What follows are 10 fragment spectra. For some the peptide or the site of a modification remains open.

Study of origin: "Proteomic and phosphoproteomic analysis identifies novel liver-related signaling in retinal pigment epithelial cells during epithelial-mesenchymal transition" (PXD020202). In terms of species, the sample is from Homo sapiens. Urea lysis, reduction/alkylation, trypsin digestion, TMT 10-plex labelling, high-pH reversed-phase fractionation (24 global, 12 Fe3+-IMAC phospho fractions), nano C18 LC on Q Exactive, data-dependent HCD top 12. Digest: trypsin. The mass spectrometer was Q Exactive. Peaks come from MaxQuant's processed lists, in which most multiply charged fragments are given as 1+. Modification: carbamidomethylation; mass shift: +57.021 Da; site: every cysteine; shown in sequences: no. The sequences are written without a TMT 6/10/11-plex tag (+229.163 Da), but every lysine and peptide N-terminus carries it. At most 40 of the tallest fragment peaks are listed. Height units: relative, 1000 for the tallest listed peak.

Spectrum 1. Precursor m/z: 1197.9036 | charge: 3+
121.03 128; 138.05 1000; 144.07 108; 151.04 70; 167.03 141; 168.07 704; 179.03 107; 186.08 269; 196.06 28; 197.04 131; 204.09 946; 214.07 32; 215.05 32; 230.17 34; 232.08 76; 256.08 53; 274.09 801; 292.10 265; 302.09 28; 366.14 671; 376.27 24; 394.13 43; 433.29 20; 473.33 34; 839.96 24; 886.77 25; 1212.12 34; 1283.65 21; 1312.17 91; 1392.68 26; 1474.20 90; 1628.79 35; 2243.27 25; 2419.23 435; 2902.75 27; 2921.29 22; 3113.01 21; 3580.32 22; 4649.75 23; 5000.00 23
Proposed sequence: no reliable match

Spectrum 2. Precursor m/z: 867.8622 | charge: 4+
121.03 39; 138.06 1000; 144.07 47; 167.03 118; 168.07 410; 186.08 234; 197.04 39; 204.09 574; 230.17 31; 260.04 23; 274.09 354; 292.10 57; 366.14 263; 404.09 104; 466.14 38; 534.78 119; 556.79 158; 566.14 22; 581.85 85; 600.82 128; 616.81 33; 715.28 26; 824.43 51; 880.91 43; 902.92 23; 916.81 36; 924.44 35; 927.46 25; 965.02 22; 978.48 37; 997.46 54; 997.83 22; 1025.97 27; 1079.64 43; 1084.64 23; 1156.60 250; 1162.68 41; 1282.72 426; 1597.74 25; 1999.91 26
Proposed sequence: unassigned

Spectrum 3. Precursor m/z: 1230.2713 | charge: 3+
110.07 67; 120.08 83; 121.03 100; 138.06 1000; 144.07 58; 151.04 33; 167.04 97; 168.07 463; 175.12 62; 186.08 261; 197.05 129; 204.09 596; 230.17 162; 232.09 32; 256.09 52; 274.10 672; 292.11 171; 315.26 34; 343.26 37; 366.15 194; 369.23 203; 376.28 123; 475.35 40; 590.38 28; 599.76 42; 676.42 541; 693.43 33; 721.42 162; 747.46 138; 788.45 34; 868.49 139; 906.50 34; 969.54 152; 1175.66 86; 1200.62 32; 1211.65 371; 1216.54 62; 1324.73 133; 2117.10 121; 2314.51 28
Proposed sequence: LSYGAFTNQIFVSTSTDSPTS(+79.97)PTTEAPPLPPR
Confidence: 35%
Could also be: LSYGAFTNQIFVSTSTDS(+79.97)PTSPTTEAPPLPPR - 25%; LSYGAFTNQIFVS(+79.97)TSTDSPTSPTTEAPPLPPR - 5%; LSYGAFTNQIFVSTSTDSPT(+79.97)SPTTEAPPLPPR - 5%
Marked peaks for the first candidate: 175.12 y1, 369.23 y3, 676.42 y6, 747.46 y7, 1175.66 y11, 343.26 b1, 721.42 b5, 868.49 b6, 969.54 b7, 1211.65 b9, 1324.73 b10, 315.26 a1, 693.43 a5, 120.08 imm(F), 230.17 whole tag

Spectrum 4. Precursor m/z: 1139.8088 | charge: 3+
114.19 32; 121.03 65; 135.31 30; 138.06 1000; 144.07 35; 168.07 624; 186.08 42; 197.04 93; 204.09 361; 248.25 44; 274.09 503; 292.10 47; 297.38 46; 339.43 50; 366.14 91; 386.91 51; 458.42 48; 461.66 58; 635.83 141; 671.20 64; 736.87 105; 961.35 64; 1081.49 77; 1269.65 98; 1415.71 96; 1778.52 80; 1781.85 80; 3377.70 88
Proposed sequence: none found

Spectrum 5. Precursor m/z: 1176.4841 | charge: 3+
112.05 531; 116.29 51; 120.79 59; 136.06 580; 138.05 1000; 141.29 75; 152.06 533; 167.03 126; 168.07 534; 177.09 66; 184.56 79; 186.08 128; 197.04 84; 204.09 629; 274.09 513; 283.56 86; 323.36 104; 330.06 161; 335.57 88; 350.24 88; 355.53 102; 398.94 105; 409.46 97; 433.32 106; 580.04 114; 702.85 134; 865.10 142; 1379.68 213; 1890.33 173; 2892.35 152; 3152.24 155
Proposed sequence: unknown

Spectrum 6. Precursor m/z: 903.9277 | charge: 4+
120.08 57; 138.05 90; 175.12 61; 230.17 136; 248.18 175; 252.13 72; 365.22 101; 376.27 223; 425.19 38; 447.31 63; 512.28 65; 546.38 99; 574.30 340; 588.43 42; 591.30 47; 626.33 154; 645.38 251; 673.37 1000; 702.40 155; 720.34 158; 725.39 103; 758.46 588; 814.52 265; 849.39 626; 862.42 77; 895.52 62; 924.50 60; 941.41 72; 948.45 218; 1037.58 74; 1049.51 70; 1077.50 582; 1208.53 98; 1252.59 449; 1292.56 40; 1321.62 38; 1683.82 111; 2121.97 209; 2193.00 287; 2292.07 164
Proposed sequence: no peptide assigned

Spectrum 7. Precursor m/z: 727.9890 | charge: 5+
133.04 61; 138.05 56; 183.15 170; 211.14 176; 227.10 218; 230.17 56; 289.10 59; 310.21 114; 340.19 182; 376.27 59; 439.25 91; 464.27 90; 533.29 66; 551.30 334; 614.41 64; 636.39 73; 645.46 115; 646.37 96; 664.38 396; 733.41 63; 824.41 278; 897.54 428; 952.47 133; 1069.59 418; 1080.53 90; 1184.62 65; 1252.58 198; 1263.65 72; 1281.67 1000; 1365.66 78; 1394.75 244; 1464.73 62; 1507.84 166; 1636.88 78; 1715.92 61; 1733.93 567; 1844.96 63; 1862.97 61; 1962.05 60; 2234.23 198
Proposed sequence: no reliable match

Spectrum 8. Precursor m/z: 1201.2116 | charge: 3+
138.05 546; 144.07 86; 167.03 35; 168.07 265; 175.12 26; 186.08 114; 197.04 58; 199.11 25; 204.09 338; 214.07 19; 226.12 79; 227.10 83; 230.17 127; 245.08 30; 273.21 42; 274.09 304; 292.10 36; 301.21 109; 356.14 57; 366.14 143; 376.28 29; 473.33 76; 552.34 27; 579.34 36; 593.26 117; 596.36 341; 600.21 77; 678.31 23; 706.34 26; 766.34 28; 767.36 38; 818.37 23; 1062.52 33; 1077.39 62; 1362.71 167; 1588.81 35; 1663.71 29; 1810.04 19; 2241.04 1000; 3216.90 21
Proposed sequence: no confident match

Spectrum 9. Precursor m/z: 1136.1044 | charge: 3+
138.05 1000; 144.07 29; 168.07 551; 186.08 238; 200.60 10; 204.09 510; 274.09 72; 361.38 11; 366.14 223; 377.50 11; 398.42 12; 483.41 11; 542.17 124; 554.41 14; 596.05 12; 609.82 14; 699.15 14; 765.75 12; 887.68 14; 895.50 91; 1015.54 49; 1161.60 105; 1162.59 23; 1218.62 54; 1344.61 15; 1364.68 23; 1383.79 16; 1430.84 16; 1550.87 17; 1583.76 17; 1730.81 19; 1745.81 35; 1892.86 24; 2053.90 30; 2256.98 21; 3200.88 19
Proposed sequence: unidentified

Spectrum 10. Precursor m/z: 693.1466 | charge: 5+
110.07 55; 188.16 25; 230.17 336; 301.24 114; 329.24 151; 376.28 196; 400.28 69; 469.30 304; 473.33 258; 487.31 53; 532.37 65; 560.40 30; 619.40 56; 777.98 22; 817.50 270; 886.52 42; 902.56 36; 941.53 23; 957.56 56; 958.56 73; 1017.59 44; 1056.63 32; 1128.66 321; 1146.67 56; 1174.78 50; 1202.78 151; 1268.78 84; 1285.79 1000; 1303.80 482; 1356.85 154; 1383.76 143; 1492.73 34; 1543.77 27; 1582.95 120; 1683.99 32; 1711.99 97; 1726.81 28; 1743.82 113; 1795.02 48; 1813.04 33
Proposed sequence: no peptide assigned